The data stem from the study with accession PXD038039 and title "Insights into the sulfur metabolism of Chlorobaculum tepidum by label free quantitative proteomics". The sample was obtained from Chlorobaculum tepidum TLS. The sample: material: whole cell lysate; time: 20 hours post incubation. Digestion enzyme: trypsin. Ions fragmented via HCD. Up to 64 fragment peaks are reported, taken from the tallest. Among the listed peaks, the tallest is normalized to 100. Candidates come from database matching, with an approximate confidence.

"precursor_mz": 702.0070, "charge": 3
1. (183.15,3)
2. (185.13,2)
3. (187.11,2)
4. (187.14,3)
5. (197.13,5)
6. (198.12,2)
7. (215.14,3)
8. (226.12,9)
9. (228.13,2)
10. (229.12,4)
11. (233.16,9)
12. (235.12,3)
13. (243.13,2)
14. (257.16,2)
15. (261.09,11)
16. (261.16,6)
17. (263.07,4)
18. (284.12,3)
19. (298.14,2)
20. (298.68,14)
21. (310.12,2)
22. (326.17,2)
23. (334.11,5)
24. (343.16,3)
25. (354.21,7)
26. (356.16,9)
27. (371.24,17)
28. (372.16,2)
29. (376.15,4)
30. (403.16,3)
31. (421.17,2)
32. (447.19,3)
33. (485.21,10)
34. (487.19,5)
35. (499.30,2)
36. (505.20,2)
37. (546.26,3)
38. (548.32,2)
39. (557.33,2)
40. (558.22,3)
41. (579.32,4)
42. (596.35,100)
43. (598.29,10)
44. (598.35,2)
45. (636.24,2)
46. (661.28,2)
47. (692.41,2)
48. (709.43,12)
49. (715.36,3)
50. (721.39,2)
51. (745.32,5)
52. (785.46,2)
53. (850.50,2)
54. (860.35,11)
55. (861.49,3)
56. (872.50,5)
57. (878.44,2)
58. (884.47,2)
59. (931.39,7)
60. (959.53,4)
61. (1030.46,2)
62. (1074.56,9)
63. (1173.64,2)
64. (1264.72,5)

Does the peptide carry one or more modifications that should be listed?
Yes, it bears cyclisation to pyroglutamate on the N-terminus and oxidation on M6.

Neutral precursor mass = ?
2102.999 Da. Working: subtract the proton mass 1.00728 from the m/z, then multiply by 3.

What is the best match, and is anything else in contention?
[Gln->pyro-Glu]-QIMELM[Oxidation]DAVDSYIPQPVR
Estimated confidence: secure, 99%

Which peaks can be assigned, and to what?
a2 = 197.13 | internal PQ-CO = 198.12 | internal EL-CO = 215.14 | internal PQ = 226.12 | internal EL = 243.13 | y2-NH3 = 257.16 | internal ME = 261.09 | internal M[Oxidation]D = 263.07 | y5++ = 298.68 | internal M[Oxidation]DA = 334.11 | y3-NH3 = 354.21 | b3 = 356.16 | y3 = 371.24 | internal LM[Oxidation]D = 376.15 | internal LM[Oxidation]DA = 447.19 | b4 = 485.21 | y4 = 499.30 | internal ELM[Oxidation]D = 505.20 | y5-NH3 = 579.32 | y5 = 596.35 | b5 = 598.29 | y6-NH3 = 692.41 | y6 = 709.43 | b6 = 745.32 | b7 = 860.35 | y7 = 872.50 | b8 = 931.39 | y8 = 959.53 | b9 = 1030.46 | y9 = 1074.56 | y10 = 1173.64

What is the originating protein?
Elongation factor Tu (tuf, Q8KAH0), residues 187 to 204.

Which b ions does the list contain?
b3, b4, b5, b6, b7, b8 and b9.

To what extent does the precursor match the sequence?
m/z (calc) = 702.0078; error = -1.2 ppm.

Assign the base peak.
The annotation at m/z 596.35 is y5, which stands for the last 5 residues (PQPVR), charge 1+.